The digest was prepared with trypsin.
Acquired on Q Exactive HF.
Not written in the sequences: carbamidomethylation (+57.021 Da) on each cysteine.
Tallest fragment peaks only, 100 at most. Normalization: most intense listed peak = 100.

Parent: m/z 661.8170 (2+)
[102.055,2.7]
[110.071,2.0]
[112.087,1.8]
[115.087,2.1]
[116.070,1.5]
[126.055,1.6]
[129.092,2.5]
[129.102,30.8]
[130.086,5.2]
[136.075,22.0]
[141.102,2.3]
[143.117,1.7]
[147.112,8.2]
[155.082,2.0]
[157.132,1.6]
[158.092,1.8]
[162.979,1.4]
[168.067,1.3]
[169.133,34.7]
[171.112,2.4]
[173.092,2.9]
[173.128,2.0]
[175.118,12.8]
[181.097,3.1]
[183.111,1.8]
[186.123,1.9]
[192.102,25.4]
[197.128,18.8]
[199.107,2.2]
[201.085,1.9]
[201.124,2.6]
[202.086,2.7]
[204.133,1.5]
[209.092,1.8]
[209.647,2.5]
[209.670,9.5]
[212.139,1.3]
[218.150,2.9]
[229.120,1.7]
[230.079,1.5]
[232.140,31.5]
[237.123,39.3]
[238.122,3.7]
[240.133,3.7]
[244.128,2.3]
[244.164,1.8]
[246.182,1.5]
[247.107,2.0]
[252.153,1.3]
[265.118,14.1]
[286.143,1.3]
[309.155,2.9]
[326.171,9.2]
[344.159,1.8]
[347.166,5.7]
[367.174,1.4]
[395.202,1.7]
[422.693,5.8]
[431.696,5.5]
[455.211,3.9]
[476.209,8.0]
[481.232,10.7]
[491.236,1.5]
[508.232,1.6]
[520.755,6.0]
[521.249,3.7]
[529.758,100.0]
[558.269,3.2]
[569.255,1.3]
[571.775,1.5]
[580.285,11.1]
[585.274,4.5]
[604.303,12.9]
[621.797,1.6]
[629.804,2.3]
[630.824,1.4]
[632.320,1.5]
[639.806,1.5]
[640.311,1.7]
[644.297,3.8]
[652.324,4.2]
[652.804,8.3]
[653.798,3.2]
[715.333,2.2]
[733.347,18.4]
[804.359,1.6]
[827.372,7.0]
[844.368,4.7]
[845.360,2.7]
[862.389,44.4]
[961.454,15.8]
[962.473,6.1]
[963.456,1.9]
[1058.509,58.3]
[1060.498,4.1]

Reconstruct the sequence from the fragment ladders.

The precursor ion at m/z 661.8170 carries charge 2+, so its neutral mass is 1321.619 Da.

y series, C-terminal end first, starting from the mass of water plus a proton (19.018):
y1 175.118: +156.100 = R
y2 232.140: +57.022 = G
y3 347.166: +115.026 = maybe D
y4 476.209: +129.043 = maybe E
y5 604.303: +128.094 = K
y6 733.347: +129.044 = E
y7 862.389: +129.042 = E
y8 961.454: +99.065 = V
y9 1058.509: +97.055 = P
What is left from the last y ion to MH+: 264.12 = possibly T + Y (order not shown)

Combined: [gap 264.12]PVEEK[gap 129.043][gap 115.026]GR. These steps give only the mass of each gap.

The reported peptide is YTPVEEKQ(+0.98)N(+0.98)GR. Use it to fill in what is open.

The gap of 264.12 is YT, calculated 264.111.
The gap of 129.043 is Q(+0.98), calculated 129.043.
The gap of 115.026 is N(+0.98), calculated 115.027.
Total: 1321.615 Da calculated, 1321.619 Da from the precursor.

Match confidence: 99%
Labelled peaks: 102.055 [imm E], 112.087 [imm R-NH3], 136.075 [imm Y], 158.092 [y(1)-NH3+], 169.133 [internal PV-CO], 171.112 [internal TP-CO], 175.118 [y(1)+], 181.097 [internal TP-H2O], 197.128 [internal PV], 199.107 [internal TP], 201.124 [internal VE-CO], 229.120 [internal VE], 232.140 [y(2)+], 237.123 [a(2)+], 247.107 [b(2)-H2O+], 265.118 [b(2)+], 326.171 [internal PVE], 344.159 [b(3)-H2O+], 347.166 [y(3)+], 367.174 [y(6)++], 422.693 [y(7)-H2O++], 431.696 [y(7)++], 455.211 [internal PVEE], 476.209 [y(4)+], 481.232 [y(8)++], 520.755 [y(9)-H2O++], 521.249 [y(9)-NH3++], 529.758 [y(9)++], 580.285 [y(10)++], 604.303 [y(5)+], 652.804 [prec-H2O++], 715.333 [y(6)-H2O+], 733.347 [y(6)+], 845.360 [y(7)-NH3+], 862.389 [y(7)+], 961.454 [y(8)+], 1058.509 [y(9)+]